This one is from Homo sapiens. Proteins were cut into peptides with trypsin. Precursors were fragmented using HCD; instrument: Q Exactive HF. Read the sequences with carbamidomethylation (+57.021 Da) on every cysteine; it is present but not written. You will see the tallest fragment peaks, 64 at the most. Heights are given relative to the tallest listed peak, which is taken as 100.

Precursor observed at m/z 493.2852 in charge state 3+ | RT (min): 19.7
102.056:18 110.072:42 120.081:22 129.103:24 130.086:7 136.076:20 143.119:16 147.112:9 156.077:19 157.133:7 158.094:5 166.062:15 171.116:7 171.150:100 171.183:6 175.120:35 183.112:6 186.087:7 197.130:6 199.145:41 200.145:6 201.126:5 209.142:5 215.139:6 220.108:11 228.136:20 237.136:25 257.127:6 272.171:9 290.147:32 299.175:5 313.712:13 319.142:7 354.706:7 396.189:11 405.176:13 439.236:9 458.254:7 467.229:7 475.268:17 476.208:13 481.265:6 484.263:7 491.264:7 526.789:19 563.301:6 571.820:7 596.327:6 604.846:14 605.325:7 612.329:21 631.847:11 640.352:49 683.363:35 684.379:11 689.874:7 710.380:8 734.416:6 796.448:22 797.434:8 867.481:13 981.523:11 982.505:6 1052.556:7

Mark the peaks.
156.077: y1
319.142: y2
475.268: y3
612.329: y4
683.363: y5
796.448: y6
867.481: y7
981.523: y8
491.264: y8++
1052.556: y9
526.789: y9++
640.352: y12++
689.874: y13++
199.145: b2
596.327: y11-NH3++
631.847: y12-NH3++
171.150: a2
158.094: AN-CO internal
186.087: AN internal
228.136: VAG internal
257.127: ANA internal
110.072: Imm-H
136.076: Imm-Y

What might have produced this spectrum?
VVAGVANALAHK(+28.03)YH (fairly confident, 90%)